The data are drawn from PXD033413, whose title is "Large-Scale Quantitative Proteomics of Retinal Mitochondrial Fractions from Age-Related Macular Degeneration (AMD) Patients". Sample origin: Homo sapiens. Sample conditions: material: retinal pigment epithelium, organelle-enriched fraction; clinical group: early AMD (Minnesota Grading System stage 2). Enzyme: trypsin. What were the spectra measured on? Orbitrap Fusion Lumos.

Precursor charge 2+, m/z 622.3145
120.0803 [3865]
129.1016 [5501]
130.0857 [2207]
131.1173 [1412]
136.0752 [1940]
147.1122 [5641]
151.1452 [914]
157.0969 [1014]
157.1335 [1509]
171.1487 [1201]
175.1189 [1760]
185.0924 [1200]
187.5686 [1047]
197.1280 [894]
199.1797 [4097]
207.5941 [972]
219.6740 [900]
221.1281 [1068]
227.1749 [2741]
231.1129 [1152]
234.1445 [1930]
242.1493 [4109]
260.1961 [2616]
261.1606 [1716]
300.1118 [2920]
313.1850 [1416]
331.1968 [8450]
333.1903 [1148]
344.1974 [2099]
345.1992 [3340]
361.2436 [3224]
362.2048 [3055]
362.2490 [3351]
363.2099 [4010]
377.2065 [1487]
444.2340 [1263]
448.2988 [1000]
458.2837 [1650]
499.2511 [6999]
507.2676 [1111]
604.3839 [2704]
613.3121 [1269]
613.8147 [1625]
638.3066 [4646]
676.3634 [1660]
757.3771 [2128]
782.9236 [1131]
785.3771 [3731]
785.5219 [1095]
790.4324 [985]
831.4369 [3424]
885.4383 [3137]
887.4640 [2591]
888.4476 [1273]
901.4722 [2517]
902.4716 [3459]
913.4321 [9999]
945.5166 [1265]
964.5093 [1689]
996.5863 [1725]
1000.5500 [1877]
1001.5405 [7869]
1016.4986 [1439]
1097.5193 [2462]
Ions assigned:
* 147.1122 = y(1) +K
* 234.1445 = y(2) +S
* 331.1968 = y(3) +P
* 300.1118 = b(2) +C(+39.99)R
* 638.3066 = b(5) +PLQ
* 785.3771 = b(6) +F
* 913.4321 = b(7) +Q
* 1097.5193 = b(9) +PS
* 129.1016 = y(1)-H2O
* 130.0857 = y(1)-NH3
* 313.1850 = y(3)-H2O
* 757.3771 = a(6)
* 885.4383 = a(7)
* 613.3121 = parent-H2O(2+)
* 120.0803 = Imm-F
* 613.8147 = parent-H2O(2+) iso1
Assignment: C(+39.99)RPLQFQPSK [0.75]